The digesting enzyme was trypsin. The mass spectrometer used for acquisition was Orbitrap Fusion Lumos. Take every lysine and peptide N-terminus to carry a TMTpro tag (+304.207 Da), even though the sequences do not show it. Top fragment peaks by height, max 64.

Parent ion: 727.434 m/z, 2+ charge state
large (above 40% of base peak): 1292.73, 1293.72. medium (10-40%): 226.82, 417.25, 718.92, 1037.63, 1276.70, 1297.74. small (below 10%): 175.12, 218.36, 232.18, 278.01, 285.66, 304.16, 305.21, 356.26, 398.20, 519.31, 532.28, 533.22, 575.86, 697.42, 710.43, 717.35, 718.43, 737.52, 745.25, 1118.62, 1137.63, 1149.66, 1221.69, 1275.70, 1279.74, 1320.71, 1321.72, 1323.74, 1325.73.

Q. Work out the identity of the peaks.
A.
417.25 y3
718.92 p-17^2
1037.63 b4
175.12 y1
717.35 y6
1279.74 b6
519.31 b4^2
718.43 p-18^2
304.16 y2
737.52 b1
305.21 intact tag
532.28 y4
575.86 b5^2

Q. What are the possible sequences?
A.
#1 KGQDIER - 99%

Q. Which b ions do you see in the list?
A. b1, b4, b5 and b6.

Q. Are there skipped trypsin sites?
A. Number missed: 1, directly after K1.